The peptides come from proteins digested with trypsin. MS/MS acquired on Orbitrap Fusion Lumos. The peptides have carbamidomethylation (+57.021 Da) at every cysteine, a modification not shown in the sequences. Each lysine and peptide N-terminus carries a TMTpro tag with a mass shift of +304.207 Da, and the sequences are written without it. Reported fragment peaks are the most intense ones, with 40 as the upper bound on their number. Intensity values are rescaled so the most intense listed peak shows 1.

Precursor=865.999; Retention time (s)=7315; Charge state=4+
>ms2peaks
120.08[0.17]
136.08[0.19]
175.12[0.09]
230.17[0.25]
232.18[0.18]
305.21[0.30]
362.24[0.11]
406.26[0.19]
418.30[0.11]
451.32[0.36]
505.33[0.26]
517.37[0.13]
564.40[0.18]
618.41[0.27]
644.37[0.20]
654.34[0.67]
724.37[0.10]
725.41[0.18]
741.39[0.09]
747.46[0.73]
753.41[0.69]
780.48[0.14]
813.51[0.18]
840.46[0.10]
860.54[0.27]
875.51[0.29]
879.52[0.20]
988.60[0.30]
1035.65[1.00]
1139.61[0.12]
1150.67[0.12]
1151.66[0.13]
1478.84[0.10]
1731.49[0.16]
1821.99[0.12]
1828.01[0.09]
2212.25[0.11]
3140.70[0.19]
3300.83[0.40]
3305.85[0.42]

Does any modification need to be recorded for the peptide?
None.

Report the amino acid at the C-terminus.
Lysine (K).

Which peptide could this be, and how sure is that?
TVLELQYVLDKLGDDDVRTDLK, probability 0.99

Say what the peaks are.
| m/z | ion |
|---|---|
| 136.08 | Imm-Y |
| 305.21 | whole tag |
| 406.26 | b_1 |
| 451.32 | y_1 |
| 505.33 | b_2 |
| 564.40 | y_2 |
| 618.41 | b_3 |
| 747.46 | b_4 |
| 780.48 | y_4 |
| 860.54 | b_5 |
| 988.60 | b_6 |
| 1035.65 | y_6 |
| 1150.67 | y_7 |
| 1151.66 | b_7 |
| 1478.84 | b_10 |

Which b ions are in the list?
b1, b2, b3, b4, b5, b6, b7 and b10.

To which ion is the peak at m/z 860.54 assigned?
m/z 860.54 = b_5; the first 5 residues (TVLEL), charge 1+.

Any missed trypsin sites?
The missed-cleavage count is 2, with no cut after K11 and R18.

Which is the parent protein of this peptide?
Caprin-1 (Caprin1, Q60865), residues 146 to 167.